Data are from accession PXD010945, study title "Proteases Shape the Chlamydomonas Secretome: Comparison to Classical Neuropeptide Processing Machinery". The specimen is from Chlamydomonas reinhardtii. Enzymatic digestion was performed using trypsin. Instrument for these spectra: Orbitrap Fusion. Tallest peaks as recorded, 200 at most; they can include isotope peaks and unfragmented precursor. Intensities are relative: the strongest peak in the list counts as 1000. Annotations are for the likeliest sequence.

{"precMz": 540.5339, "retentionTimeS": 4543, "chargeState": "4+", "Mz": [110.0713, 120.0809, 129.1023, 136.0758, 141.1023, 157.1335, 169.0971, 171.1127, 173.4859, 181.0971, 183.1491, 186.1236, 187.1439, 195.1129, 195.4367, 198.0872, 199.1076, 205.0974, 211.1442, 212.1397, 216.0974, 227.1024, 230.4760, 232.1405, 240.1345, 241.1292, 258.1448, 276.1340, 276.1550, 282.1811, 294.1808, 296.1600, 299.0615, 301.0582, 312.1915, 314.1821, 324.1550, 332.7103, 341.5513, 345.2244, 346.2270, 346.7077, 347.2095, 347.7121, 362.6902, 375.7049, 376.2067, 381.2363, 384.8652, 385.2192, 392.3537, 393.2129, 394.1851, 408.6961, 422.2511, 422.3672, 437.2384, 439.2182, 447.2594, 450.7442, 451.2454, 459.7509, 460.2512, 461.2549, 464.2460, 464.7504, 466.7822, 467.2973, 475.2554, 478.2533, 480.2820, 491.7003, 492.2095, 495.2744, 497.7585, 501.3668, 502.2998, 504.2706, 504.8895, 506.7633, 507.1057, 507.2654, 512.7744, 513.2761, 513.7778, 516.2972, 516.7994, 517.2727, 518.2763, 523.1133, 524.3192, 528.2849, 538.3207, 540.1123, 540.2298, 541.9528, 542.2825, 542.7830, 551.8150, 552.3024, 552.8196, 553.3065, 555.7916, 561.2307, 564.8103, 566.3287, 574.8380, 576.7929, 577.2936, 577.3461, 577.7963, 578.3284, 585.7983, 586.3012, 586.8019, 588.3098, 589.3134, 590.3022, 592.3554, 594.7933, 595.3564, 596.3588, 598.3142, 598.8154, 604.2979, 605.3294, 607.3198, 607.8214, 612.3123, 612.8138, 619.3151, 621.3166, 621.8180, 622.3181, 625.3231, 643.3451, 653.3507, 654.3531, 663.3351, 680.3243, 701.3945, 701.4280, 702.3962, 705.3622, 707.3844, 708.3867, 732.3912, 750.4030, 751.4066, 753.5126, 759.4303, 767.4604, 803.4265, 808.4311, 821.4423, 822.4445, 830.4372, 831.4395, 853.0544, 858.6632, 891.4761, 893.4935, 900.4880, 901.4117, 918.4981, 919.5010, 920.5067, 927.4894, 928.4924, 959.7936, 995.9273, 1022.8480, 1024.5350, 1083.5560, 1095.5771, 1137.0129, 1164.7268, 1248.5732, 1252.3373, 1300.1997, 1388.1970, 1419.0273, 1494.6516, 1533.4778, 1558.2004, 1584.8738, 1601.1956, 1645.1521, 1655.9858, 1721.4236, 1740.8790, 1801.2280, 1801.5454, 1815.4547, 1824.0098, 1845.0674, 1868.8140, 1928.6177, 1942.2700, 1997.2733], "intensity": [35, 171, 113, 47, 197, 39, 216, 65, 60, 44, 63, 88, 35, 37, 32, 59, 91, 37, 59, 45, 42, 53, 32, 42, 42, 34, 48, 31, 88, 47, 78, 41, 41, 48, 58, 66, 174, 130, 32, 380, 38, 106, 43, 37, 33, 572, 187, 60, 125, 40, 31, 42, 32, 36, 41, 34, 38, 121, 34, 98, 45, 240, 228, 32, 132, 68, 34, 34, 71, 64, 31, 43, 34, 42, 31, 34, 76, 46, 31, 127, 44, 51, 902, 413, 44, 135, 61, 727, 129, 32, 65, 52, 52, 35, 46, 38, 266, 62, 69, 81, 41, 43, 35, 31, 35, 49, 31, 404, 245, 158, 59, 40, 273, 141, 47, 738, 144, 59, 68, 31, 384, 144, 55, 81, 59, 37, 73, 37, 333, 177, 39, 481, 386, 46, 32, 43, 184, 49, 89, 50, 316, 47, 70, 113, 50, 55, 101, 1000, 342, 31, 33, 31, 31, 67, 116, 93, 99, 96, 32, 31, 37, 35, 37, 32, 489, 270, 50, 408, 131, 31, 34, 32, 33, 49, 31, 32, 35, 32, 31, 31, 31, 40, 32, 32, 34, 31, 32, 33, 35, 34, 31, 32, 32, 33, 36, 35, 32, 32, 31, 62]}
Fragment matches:
y2 +EK: 276.16
y3 +Y: 439.22
y4 +L: 552.30
y5 +T: 653.35
y6 +P: 750.40
y6^2: 375.70
y7 +A: 821.44
y8 +P: 918.50
y8^2: 459.75
b2 +GK: 186.12
b4 +HV: 422.25
b6 +GI: 592.36
b7 +D: 707.38
b8 +T: 808.43
b9^2 +F: 478.25
b10^2 +G: 506.76
b11 +A: 1083.56
b11^2: 542.28
b12^2 +S: 585.80
b13^2 +A: 621.32
b15^2 +PA: 705.36
y1-18: 129.10
y2-18: 258.14
y6-18: 732.39
y7-18: 803.43
y8-18: 900.49
y8-18^2: 450.74
b2-17: 169.10
b10-18^2: 497.76
b12-18^2: 576.79
b13-18^2: 612.31
internal-GI: 171.11
internal-PT-18: 181.10
internal-GAS-18: 198.09
internal-PT: 199.11
internal-FG: 205.10
internal-GAS: 216.10
internal-APA: 240.13
internal-FGA: 276.13
internal-PTL-18: 294.18
internal-PTL: 312.19
internal-PTLY: 475.26
internal-PAPTL: 480.28
internal-PTLYE: 604.30
internal-PAPTLY: 643.35
imm. H: 110.07
imm. F: 120.08
imm. Y: 136.08
y6^2 M+1: 376.21
y8-18^2 M+1: 451.25
y8^2 M+1: 460.25
b10^2 M+1: 507.27
b11^2 M+1: 542.78
y4 M+1: 553.31
b12-18^2 M+1: 577.29
b12-18^2 M+2: 577.80
b12^2 M+1: 586.30
b12^2 M+2: 586.80
b13-18^2 M+1: 612.81
b13^2 M+1: 621.82
b13^2 M+2: 622.32
y5 M+1: 654.35
y6 M+1: 751.41
y7 M+1: 822.44
y8 M+1: 919.50
y8 M+2: 920.51
Sequence: GKHVGIDTFGASAPAPTLYEK
Confidence: very high
Modifications: none
Formula: C98H151N25O30
Theoretical neutral mass: 2158.1059 Da
Mass error: +0.3 ppm
Matched intensity: 47%
Protein's organism: Chlamydomonas reinhardtii
Observed mass: 2158.106 Da
Stretches of unproven order: G1-K2, H3-V4, G5-I6, E20-K21